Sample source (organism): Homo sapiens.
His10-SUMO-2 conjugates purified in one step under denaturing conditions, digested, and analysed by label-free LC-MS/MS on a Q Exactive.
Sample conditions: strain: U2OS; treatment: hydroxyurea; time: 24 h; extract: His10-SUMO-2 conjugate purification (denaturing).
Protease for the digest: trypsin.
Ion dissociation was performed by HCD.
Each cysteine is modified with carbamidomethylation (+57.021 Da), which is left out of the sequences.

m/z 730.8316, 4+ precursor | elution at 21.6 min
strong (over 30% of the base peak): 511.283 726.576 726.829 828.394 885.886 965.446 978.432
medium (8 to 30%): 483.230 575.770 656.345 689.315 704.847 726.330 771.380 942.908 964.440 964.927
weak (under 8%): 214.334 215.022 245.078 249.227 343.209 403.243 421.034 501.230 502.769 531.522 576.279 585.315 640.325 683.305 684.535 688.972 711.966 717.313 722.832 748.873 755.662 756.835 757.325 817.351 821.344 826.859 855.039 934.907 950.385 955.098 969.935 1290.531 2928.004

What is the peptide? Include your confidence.
RLHRIETDEEESCDNAHGDANQPAR
Posterior probability: 99%

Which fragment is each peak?
int DE at 245.078, y3 at 343.209, b6++ at 403.243, y9++ at 483.230, b8-NH3++ at 502.769, b8++ at 511.283, y11++ at 575.770, y5 at 585.315, b10++ at 640.325, y6 at 656.345, b11++ at 704.847, b18+++ at 717.313, precursor-H2O++++ at 726.330, precursor-NH3++++ at 726.576, precursor-NH3++++ M+1 at 726.829, b19+++ at 755.662, y7 at 771.380, b21+++ at 817.351, y15++ at 821.344, y8 at 828.394, b14++ at 885.886, b15++ at 942.908, y17++ at 950.385, y9 at 965.446, b16++ at 978.432

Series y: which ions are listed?
y3, y5, y6, y7, y8, y9, y11, y15 and y17.